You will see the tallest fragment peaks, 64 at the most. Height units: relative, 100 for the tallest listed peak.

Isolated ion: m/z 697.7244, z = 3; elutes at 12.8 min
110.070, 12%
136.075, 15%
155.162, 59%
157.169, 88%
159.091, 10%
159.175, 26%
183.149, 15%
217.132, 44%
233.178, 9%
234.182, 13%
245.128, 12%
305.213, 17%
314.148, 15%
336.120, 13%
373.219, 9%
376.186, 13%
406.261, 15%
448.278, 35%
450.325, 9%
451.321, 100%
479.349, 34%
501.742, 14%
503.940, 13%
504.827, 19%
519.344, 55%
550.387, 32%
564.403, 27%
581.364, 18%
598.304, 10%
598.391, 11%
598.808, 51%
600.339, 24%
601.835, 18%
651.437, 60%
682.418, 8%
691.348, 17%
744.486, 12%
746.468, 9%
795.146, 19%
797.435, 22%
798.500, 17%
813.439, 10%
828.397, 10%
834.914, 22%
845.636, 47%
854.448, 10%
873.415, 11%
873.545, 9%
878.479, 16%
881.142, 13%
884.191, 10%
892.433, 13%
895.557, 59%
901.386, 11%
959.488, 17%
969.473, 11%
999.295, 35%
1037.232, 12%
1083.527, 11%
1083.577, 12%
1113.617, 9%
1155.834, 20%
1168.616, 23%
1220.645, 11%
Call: (tmtpro)-TLYN(deam)GDNLPFSLK(tmtpro) (almost certain)
Modifications: a TMTpro tag on the N-terminus, deamidation on N4 and a TMTpro tag on K13; Chemical formula: C84[13C]14H153N17[15N]4O28; Theoretical neutral mass: 2090.1545 Da; Cleavages seen: 12 of 12; Protein: Stonin-1 (STON1, Q9Y6Q2); Organism: Homo sapiens; Observed mass: 2090.151 Da; Stretches of unproven order: none
Matched peaks:
  451.32 y1
  564.40 y2
  651.44 y3
  798.50 y4
  895.56 y5
  448.28 y5^2
  504.83 y6^2
  406.26 b1
  519.34 b2
  682.42 b3
  797.44 b4
  854.45 b5
  969.47 b6
  1083.53 b7
  336.12 int(YN(deam)G)
  136.08 imm. Y
  305.21 intact tag

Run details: The sample under study is from Homo sapiens. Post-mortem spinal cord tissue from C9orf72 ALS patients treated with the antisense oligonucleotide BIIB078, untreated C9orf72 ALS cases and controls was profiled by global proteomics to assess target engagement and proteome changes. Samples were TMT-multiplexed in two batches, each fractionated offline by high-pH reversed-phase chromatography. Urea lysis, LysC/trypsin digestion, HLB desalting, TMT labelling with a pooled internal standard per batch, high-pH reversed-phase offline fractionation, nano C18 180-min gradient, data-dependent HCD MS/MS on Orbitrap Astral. The sample: run type: fraction series; material: spinal cord tissue; extract: high-pH reversed-phase peptide fraction; fraction: 05. The proteins underwent trypsin digestion. MS/MS on Orbitrap Astral, fragmentation by HCD.